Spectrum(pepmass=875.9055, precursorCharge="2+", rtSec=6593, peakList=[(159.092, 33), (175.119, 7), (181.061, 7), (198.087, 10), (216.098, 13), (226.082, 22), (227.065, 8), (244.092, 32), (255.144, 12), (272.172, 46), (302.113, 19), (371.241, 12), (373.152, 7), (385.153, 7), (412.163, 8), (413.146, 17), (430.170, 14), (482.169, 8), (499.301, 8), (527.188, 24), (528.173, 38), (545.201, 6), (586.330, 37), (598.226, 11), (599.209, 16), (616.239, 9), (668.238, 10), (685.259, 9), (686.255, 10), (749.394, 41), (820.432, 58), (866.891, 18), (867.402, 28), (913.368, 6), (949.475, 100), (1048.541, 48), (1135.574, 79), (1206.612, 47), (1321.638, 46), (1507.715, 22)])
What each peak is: 175.12 [y1 +R], 272.17 [y2 +P], 371.24 [y3 +V], 499.30 [y4 +Q], 586.33 [y5 +S], 749.39 [y6 +Y], 820.43 [y7 +A], 949.48 [y8 +E], 1048.54 [y9 +V], 1135.57 [y10 +S], 1206.61 [y11 +A], 1321.64 [y12 +D], 1507.72 [y13 +W], 244.09 [b2 +QD], 430.17 [b3 +W], 545.20 [b4 +D], 616.24 [b5 +A], 255.14 [y2-NH3], 226.08 [b2-H2O], 227.07 [b2-NH3], 412.16 [b3-H2O], 413.15 [b3-NH3], 527.19 [b4-H2O], 528.17 [b4-NH3], 598.23 [b5-H2O], 599.21 [b5-NH3], 685.26 [b6-H2O], 913.37 [b8-H2O], 216.10 [a2], 302.11 [internal DW], 373.15 [internal WDA], 159.09 [imm. W]
Peptide candidates: {"QDWDASVEAYSQVPR": 0.99}
Precursor error: +0.4 ppm; Backbone bonds with an ion: 13 of 14; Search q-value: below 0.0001; Protein: Tetratricopeptide repeat protein (B9G79_14350, A0A1Z3NB19); Position in protein: 249-263; Observed mass: 1749.796 Da

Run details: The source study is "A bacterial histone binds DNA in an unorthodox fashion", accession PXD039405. Sample conditions: organism: Bdellovibrio bacteriovorus; material: cells; extract: whole cell extract; method: Q Exactive, HCD, 120 min gradient. Protein digestion was performed with trypsin. Frag. method: HCD.